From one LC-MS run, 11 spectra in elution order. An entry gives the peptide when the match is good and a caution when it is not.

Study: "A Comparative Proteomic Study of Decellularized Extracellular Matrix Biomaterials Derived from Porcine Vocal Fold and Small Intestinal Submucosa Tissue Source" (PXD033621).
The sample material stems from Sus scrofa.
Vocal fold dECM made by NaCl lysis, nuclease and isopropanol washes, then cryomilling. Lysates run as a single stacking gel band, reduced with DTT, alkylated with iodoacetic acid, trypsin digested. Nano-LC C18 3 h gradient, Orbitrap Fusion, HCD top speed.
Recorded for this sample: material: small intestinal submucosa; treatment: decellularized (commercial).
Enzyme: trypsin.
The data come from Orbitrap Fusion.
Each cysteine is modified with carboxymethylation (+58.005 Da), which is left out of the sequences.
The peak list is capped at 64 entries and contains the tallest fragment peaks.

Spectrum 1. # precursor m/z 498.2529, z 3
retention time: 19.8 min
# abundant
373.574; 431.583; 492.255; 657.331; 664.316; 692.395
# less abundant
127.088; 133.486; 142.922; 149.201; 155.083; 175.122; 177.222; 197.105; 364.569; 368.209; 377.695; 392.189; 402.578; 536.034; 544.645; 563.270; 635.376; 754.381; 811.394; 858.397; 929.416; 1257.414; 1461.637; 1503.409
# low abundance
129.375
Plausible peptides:
#1 GRPGPVAGHTQM[+31.9898]PR (good)
Bonds covered: 6 of 13
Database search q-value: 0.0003
Order taken from the database: G1-G4, P5-A7, Q11-P13
Marked peaks:
int(PG-CO) 127.088
int(PG) 155.083
y1 175.122
b2-NH3 197.105
b4 368.209
y6-H2O^2+ 392.189
prec-H2O^3+ 492.255
y4 563.270
b7 635.376
y5 664.316
b8 692.395
y7 858.397

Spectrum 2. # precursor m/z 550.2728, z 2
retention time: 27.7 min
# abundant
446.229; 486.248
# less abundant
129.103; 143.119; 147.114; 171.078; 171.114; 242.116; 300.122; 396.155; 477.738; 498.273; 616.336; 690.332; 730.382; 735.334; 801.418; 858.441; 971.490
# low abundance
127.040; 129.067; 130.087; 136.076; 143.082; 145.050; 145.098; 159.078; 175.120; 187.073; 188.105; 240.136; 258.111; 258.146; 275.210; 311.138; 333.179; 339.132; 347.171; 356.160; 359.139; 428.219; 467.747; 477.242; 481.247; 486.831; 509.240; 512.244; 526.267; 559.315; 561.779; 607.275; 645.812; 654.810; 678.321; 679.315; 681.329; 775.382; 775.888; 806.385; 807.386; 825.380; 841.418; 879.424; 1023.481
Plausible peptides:
#1 GAP[+15.9949]GANGLP[+15.9949]GEK (good)
Bonds covered: 9 of 11
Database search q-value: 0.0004
Order taken from the database: G1-A2, G10-E11
Marked peaks:
b2 129.067
y1-H2O 129.103
y1-NH3 130.087
int(P[+15.9949]G-CO) 143.082
int(GL-CO) 143.119
y1 147.114
int(GE-CO) 159.078
int(P[+15.9949]G) 171.078
int(GL) 171.114
int(GE) 187.073
b3 242.116
y2-H2O 258.146
int(P[+15.9949]GE) 300.122
y3 333.179
int(P[+15.9949]GAN) 356.160
y4-H2O 428.219
y4 446.229
y10-H2O^2+ 477.242
y10-NH3^2+ 477.738
y10^2+ 486.248
int(P[+15.9949]GANGL) 526.267
y5 559.315
y6 616.336
y7 730.382
y8 801.418
b10-H2O 806.385
y9-NH3 841.418
y9 858.441
y10 971.490

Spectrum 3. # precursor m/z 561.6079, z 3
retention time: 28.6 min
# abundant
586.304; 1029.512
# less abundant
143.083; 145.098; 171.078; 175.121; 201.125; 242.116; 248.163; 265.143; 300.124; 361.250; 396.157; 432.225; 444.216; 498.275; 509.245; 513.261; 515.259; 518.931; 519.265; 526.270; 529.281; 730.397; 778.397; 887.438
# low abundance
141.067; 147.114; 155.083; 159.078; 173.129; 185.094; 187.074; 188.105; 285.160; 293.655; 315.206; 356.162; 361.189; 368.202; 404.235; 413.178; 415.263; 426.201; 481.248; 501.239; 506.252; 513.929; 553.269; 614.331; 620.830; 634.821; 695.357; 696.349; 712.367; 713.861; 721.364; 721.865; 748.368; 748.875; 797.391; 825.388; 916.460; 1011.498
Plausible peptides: none found

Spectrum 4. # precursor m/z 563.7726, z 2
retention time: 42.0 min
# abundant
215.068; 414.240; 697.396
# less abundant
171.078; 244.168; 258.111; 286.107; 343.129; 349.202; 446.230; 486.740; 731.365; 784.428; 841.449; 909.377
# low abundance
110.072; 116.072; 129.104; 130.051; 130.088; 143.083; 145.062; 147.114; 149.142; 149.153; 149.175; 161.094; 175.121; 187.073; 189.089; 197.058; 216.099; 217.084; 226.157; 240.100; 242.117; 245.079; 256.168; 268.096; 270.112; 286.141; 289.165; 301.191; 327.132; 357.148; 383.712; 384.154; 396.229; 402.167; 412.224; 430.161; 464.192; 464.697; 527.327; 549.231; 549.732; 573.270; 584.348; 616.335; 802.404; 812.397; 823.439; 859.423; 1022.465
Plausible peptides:
#1 GDP[+15.9949]GEAGP[+15.9949]IGPK (fair)
Marked peaks:
y1-H2O 129.104
y1-NH3 130.088
a2 145.062
y1 147.114
y2-H2O 226.157
int(AGP[+15.9949]) 242.117
y2 244.168
a3 258.111
b3-H2O 268.096
b3 286.107
y3 301.191
b4 343.129
y8-H2O^2+ 383.712
y9-H2O^2+ 412.224
y5 527.327
y6 584.348
y8 784.428
y9-H2O 823.439
y9 841.449

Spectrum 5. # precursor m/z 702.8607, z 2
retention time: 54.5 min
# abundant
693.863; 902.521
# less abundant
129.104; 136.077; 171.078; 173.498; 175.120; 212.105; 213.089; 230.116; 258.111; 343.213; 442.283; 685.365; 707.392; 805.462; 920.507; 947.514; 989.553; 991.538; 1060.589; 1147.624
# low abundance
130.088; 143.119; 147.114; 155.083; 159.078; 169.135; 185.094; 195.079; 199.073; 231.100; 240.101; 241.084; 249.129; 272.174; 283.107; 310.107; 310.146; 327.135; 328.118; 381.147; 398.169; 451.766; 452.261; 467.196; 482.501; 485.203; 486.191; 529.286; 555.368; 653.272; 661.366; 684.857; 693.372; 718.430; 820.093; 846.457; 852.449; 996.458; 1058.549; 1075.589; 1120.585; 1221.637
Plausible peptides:
#1 QESASPSYLVAPR (firm)
Bonds covered: 11 of 12
Order taken from the database: Q1-E2
Marked peaks:
imm(Y) 136.077
int(SA) 159.078
y1 175.120
int(SP) 185.094
a2 230.116
b2-H2O 240.101
b2-NH3 241.084
b2 258.111
y2 272.174
b3-H2O 327.135
b3-NH3 328.118
y3 343.213
b4-H2O 398.169
y4 442.283
y8^2+ 451.766
b5-H2O 485.203
b5-NH3 486.191
y5 555.368
prec-H2O^2+ 693.863
y6 718.430
y7 805.462
y8 902.521
y9 989.553
y10 1060.589
y11 1147.624

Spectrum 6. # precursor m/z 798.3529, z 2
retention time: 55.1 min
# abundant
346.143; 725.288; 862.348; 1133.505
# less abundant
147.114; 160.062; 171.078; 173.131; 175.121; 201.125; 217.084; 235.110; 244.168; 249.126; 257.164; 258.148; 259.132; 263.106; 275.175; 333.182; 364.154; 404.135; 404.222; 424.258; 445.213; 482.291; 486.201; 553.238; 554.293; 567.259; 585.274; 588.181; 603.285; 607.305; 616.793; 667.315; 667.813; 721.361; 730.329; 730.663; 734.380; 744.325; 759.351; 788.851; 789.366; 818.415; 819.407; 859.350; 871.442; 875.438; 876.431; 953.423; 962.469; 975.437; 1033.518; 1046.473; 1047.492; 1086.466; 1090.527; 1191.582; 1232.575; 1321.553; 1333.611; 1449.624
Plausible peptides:
#1 DFTVSALHGDM[+31.9898]DQK (good)
Bonds covered: 10 of 13
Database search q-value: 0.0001
Order taken from the database: D1-F2, G9-D10, M11-D12
Marked peaks:
y1 147.114
int(TV-CO) 173.131
int(TV) 201.125
a2 235.110
int(FT) 249.126
y2-H2O 257.164
y2-NH3 258.148
b2 263.106
y2 275.175
b3-H2O 346.143
b3 364.154
b4-H2O 445.213
y4 553.238
y10^2+ 567.259
b6-H2O 603.285
y11^2+ 616.793
y12^2+ 667.315
y12^2+ isotope 667.813
y6 725.288
b7 734.380
prec-H2O^2+ 789.366
y7 862.348
b8 871.442
y8 975.437
y9 1046.473
y10 1133.505
y11 1232.575
b12 1321.553
y12 1333.611
b13 1449.624

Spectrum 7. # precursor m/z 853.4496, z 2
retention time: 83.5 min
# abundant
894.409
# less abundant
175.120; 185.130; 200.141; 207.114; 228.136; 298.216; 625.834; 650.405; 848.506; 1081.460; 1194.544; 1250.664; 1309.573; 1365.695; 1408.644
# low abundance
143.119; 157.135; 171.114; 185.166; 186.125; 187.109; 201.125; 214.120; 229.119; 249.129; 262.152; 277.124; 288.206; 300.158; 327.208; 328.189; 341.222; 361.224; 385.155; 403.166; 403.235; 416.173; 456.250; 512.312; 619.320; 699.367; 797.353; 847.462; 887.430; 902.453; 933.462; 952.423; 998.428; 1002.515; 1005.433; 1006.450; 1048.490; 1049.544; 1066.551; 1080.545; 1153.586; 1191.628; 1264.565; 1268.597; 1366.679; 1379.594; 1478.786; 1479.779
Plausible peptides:
#1 NILDPSW[+31.9898]PTPPPALR (good)
Bonds covered: 7 of 14
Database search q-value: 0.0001
Order taken from the database: N1-I2, P5-W7, P8-T9, P10-A13
Marked peaks:
y1 175.120
a2 200.141
b2 228.136
y2 288.206
b3 341.222
int(PSW[+31.9898]-H2O) 385.155
int(PSW[+31.9898]) 403.166
b4 456.250
y11^2+ 625.834
y6 650.405
y8 848.506
y9-NH3 1049.544
y11 1250.664
y12 1365.695
y13 1478.786
y13 isotope 1479.779

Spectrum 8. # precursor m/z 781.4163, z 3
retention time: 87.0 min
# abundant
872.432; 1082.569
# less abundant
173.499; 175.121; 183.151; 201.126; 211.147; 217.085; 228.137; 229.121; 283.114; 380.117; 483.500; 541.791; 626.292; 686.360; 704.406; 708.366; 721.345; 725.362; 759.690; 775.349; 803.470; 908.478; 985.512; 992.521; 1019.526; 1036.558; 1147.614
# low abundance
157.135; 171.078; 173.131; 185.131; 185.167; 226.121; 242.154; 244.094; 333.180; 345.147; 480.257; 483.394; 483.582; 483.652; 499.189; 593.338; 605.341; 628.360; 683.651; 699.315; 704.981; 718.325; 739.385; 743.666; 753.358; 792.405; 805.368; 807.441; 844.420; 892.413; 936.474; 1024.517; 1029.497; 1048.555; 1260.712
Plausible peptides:
#1 VKDVYVVTDQIPIFVTM[+31.9898]SQK (good)
Bonds covered: 9 of 19
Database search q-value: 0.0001
Order taken from the database: V1-Y5, T8-Q10, T16-K20
Marked peaks:
b2-NH3 211.147
int(TDQ) 345.147
y9^2+ 541.791
b5 605.341
y5 626.292
b6 704.406
y6 725.362
b7 803.470
y7 872.432
y8 985.512
y9 1082.569
b10 1147.614
b11 1260.712

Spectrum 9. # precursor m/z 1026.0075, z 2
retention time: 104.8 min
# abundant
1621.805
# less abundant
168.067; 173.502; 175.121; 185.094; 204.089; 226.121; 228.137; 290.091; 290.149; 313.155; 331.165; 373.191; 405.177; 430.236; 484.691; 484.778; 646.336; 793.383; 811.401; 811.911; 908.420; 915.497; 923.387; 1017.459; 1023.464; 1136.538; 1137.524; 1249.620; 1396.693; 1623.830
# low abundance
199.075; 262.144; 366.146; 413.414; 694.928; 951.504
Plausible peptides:
#1 TTQVPQFILDDFIQN[+0.9840]DR (firm)
Bonds covered: 9 of 16
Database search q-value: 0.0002
Order taken from the database: T1-Q3, P5-Q6, L9-D10, D11-Q14
Marked peaks:
y1 175.121
b2-H2O 185.094
int(PQ) 226.121
int(QV) 228.137
y2 290.149
b3-H2O 313.155
b3 331.165
int(PQF) 373.191
y3 405.177
b4 430.236
y13^2+ 811.401
y7 908.420
b8 915.497
y9 1136.538
y10 1249.620
y11 1396.693
y13 1621.805

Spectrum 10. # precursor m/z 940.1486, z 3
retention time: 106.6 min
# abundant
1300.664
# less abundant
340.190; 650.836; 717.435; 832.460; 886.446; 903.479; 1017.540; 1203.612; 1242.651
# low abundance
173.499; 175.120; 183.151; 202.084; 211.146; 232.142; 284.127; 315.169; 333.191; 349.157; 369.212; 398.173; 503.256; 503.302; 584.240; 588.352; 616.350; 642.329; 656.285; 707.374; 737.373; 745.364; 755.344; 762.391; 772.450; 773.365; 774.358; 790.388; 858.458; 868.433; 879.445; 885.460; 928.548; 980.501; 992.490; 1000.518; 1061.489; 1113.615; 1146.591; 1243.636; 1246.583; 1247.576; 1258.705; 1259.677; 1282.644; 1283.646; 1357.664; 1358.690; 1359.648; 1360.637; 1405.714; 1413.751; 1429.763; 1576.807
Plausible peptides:
#1 SNLVGM[+31.9898]GVIPLEYLPGENADTLGLTGR (fair)
Marked peaks:
y1 175.120
int(IP-CO) 183.151
b2 202.084
int(IP) 211.146
y2 232.142
int(PGE) 284.127
b3 315.169
y3 333.191
int(PLE) 340.190
int(PGEN) 398.173
int(PLEY) 503.256
y5 503.302
int(PGENAD) 584.240
y13-NH3^2+ 642.329
y13^2+ 650.836
y14^2+ 707.374
y7 717.435
a8 762.391
b8-NH3 773.365
b8 790.388
y8 832.460
b9-H2O 885.460
b9-NH3 886.446
b9 903.479
b10 1000.518
y10 1017.540
b11 1113.615
y11 1146.591
y12 1203.612
b12 1242.651
y24-H2O^2+ 1243.636
y13-H2O 1282.644
y13-NH3 1283.646
y13 1300.664
b13 1405.714
y14 1413.751
y15 1576.807

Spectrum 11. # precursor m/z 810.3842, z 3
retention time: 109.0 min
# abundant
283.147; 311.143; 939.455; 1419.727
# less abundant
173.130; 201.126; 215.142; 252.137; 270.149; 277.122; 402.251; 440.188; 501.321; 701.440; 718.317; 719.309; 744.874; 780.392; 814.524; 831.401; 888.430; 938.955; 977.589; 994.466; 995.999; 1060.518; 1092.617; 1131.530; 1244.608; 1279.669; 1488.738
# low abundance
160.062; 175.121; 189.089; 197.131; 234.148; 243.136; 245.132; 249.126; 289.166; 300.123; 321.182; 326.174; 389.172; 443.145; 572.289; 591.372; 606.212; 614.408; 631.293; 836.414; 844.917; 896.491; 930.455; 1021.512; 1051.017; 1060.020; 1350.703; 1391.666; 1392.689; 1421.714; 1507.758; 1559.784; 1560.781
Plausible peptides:
#1 YFEITSEAPFLHYLSM[+31.9898]FSSK (good)
Bonds covered: 14 of 19
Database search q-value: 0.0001
Order taken from the database: Y1-F2, P9-F10, S15-F17, S19-K20
Marked peaks:
int(LS-CO) 173.130
int(TS) 189.089
int(IT-H2O) 197.131
int(LS) 201.126
int(IT) 215.142
y2 234.148
int(EI) 243.136
int(PF) 245.132
int(FE-CO) 249.126
int(FE) 277.122
a2 283.147
b2 311.143
y3 321.182
int(TSEA) 389.172
b3 440.188
y6 718.317
y12^2+ 744.874
y13^2+ 780.392
y7 831.401
y14^2+ 844.917
y15^2+ 888.430
y16^2+ 938.955
y16^2+ isotope 939.455
y8 994.466
y18-H2O^2+ 1051.017
y18^2+ 1060.020
y18^2+ isotope 1060.518
y9 1131.530
y10 1244.608
y12 1488.738
y13 1559.784
y13 isotope 1560.781